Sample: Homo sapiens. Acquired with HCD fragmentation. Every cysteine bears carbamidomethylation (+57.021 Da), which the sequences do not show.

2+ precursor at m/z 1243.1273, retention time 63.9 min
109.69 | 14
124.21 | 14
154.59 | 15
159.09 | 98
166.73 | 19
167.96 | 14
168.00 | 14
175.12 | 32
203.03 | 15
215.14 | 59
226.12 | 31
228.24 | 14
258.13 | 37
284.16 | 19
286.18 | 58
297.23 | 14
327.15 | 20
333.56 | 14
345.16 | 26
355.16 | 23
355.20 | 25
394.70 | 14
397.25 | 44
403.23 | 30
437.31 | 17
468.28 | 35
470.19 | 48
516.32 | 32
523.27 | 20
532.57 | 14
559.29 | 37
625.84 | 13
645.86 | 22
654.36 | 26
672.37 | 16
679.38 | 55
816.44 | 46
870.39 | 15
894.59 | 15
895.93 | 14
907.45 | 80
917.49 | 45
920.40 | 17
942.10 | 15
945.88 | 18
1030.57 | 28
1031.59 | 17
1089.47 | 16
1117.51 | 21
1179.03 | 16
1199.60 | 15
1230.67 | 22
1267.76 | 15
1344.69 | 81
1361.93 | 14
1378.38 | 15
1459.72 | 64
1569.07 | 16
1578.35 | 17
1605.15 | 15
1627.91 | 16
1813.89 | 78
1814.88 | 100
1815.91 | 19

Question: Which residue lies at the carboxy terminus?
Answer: That is arginine (R).

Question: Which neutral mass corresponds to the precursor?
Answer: It is 2484.240 Da, since (m/z − 1.00728) × 2 gives that value.

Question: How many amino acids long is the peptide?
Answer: The peptide has 22 residues.

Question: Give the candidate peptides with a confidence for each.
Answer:
1. TLAWSLPQEDGGAEITHYIVER (prob. 0.99)

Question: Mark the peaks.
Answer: 1814.88 [y16 isotope]; 159.09 [W immonium]; 1344.69 [y12]; 907.45 [y16++]; 1813.89 [y16]; 1459.72 [y13]; 215.14 [b2]; 286.18 [b3]; 679.38 [y5]; 470.19 [int. PQED]; 816.44 [y6]; 917.49 [y7]; 559.29 [b5]; 258.13 [int. AW]; 175.12 [y1]; 516.32 [y4]; 226.12 [int. PQ]; 403.23 [y3]; 1030.57 [y8]; 345.16 [int. AWS]; 654.36 [b6-H2O]; 355.16 [int. PQE]; 1230.67 [y10]; 327.15 [int. AWS-H2O]; 672.37 [b6]

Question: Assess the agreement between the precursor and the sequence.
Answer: Computed m/z 1243.1215, giving +4.6 ppm error.

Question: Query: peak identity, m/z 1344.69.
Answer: For m/z 1344.69, the assignment is y12: the last 12 residues (GGAEITHYIVER), charge 1+.

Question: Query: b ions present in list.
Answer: b2, b3, b5 and b6.